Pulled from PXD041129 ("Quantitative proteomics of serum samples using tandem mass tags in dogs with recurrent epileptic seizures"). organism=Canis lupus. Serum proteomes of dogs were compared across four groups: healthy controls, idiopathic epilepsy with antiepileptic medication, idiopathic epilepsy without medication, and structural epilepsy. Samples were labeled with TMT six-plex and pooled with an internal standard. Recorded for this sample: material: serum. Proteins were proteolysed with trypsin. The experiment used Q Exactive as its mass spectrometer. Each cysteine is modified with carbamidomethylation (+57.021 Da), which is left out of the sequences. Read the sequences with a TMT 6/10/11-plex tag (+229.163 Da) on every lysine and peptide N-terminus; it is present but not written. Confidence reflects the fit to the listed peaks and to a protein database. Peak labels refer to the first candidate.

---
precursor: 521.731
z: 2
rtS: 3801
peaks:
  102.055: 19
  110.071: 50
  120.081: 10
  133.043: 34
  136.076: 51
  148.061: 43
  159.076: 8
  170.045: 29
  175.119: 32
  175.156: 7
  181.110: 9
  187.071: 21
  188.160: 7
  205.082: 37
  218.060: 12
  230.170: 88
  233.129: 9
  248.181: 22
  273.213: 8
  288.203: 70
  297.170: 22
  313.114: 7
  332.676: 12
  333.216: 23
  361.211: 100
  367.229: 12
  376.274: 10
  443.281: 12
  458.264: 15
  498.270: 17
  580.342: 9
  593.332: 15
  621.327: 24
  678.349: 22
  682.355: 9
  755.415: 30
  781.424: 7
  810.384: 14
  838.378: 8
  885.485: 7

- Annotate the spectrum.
  361.211 b1; 230.170 tag ion; 136.076 Y immonium; 148.061 y1; 205.082 y2; 133.043 C(cam) immonium; 621.327 b3; 333.216 a1; 678.349 b4; 187.071 y2-H2O; 102.055 E immonium; 593.332 a3; 458.264 b2; 810.384 a5; 838.378 b5

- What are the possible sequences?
  MPYGCGE [99%]

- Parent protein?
  Alpha-2-macroglobulin (A2M, Q7SIH1, Bos taurus), residues 1005 to 1011; number of other genes with the same peptide: 18.

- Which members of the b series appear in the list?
  b1, b2, b3, b4 and b5.

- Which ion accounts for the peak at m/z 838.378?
  The ion b5 accounts for m/z 838.378: the first 5 residues (MPYGC), charge 1+.

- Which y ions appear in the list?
  y1 and y2.